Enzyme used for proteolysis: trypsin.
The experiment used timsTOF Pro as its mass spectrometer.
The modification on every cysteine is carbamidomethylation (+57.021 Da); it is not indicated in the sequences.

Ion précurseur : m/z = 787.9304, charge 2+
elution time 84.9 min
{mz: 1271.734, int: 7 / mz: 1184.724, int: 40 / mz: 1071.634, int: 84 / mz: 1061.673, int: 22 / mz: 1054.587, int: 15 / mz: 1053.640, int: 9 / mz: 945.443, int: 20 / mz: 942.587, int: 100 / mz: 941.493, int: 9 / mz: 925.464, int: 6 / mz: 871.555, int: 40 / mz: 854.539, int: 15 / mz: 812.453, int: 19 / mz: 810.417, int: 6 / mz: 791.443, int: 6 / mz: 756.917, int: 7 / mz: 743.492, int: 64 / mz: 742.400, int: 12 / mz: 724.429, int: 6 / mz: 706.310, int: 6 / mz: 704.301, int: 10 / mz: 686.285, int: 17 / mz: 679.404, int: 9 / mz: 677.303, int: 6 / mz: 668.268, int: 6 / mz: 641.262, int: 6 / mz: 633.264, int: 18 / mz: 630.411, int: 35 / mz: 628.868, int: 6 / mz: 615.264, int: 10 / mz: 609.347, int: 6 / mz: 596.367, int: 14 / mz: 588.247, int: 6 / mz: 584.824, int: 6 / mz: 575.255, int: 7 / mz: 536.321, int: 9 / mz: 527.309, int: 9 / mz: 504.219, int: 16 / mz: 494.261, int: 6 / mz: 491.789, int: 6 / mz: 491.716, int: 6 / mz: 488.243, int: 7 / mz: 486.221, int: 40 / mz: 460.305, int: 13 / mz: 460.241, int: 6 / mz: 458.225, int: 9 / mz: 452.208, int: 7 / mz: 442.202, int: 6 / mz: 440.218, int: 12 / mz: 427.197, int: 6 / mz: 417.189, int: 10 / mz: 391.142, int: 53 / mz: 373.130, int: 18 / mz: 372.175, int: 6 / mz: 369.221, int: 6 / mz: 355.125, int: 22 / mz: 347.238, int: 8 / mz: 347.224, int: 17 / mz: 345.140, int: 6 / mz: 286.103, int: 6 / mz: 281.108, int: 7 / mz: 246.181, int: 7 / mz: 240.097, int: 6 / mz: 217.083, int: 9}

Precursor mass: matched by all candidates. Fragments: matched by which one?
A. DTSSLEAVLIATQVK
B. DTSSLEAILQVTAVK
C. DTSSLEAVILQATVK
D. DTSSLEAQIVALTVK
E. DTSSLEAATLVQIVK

D, that is, DTSSLEAQIVALTVK.

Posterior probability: 0.99
Assignments:
246.181  y2
347.224  y3
460.305  y4
630.411  y6
743.492  y7
871.555  y8
942.587  y9
1071.634  y10
536.321  y10²⁺
1184.724  y11
1271.734  y12
217.083  b2
391.142  b4
504.219  b5
633.264  b6
704.301  b7
945.443  b9
854.539  y8-NH3
1053.640  y10-H2O
1054.587  y10-NH3
527.309  y10-H2O²⁺
286.103  b3-H2O
373.130  b4-H2O
486.221  b5-H2O
615.264  b6-H2O
686.285  b7-H2O